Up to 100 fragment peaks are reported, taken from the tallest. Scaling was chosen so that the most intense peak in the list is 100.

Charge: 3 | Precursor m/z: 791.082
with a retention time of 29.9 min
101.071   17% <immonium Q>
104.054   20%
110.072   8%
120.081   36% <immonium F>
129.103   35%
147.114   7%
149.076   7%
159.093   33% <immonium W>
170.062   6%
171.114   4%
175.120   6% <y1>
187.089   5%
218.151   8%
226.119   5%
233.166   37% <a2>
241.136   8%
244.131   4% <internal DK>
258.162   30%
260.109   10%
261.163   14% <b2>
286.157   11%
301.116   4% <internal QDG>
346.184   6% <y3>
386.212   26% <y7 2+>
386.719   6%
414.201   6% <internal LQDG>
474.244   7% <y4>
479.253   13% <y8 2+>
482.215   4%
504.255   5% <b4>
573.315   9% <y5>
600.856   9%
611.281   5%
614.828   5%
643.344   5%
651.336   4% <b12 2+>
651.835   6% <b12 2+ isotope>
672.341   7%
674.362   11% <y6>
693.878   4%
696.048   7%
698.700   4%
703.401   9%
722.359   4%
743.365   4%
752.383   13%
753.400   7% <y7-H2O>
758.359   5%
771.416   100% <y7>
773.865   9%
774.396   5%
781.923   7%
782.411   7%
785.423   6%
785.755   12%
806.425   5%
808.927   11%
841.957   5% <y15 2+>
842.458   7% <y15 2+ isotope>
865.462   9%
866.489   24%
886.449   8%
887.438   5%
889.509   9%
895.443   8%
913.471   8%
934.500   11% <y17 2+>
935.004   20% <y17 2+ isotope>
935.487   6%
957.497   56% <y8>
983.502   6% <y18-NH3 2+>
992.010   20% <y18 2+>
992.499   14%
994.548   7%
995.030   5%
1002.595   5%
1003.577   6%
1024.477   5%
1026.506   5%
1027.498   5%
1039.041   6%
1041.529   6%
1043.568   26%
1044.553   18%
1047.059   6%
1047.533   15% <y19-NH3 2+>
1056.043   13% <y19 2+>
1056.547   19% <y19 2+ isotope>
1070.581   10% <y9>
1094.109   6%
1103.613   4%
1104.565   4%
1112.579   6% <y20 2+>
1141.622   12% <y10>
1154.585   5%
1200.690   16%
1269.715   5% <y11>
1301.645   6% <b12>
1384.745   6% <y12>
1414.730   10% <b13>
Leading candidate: FLQDGQANLDKAIWPTVQGNR
ID confidence: 0.99
Mods: none
Calculated mass: 2370.2080 Da
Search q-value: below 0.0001
Protein: Uncharacterized protein (C3Y92_04955, A0A4P6HJI4)
Location: 34-54
Observed mass: 2370.224 Da

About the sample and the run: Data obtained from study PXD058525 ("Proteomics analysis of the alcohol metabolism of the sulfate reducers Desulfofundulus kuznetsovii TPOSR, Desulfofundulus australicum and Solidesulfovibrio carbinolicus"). Sample conditions: material: cells; genotype: wild type; treatment: electron donor: ethanol; dose: 20 mM; medium: sulfate basal medium with cobalt and vitamin B12; time: mid-exponential phase. Peptides were produced with trypsin as the protease. Spectra were acquired by HCD fragmentation; the instrument was Orbitrap Exploris 480.